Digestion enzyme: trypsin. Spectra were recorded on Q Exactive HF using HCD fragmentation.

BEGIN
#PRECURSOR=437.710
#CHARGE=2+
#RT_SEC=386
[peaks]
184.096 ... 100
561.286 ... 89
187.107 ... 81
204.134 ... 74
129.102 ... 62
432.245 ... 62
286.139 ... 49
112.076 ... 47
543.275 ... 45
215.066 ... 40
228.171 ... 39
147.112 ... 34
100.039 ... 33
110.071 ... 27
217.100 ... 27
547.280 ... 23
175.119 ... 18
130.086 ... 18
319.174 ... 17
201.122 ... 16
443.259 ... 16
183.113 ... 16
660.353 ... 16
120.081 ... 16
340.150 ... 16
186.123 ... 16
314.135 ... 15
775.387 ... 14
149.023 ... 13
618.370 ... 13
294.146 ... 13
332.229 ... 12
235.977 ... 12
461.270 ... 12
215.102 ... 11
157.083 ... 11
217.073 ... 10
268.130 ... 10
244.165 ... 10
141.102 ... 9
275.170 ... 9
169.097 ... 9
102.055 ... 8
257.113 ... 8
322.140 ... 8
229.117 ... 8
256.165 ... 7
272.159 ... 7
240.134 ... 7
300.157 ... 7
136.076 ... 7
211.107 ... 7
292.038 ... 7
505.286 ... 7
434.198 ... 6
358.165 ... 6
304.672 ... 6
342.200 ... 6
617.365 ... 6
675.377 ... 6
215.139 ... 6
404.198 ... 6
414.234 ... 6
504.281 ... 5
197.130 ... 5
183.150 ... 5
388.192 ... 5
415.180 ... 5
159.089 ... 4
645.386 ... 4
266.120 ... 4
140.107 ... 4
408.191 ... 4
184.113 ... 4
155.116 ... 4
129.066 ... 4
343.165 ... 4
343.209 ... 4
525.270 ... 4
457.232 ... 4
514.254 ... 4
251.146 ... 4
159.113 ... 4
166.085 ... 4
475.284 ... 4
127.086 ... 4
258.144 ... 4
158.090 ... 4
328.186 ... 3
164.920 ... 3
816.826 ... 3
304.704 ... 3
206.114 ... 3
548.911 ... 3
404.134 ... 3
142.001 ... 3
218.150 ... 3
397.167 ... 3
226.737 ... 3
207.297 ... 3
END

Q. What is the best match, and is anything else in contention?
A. [Acetyl]-GDVEK[Succinyl]GK [0.99]

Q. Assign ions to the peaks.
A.
- 100.039: b1
- 102.055: imm E
- 129.102: y1-H2O
- 130.086: y1-NH3
- 147.112: y1
- 186.123: y2-H2O
- 187.107: y2-NH3
- 204.134: y2
- 215.066: b2
- 286.139: a3
- 314.135: b3
- 388.192: y6²⁺
- 414.234: y3-H2O
- 415.180: internal-EK[Succinyl]G
- 432.245: y3
- 457.232: internal-VEK[Succinyl]
- 543.275: y4-H2O
- 561.286: y4
- 660.353: y5
- 775.387: y6

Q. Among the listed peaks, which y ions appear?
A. y1, y2, y3, y4, y5 and y6.

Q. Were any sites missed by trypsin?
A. Missed cleavages: none.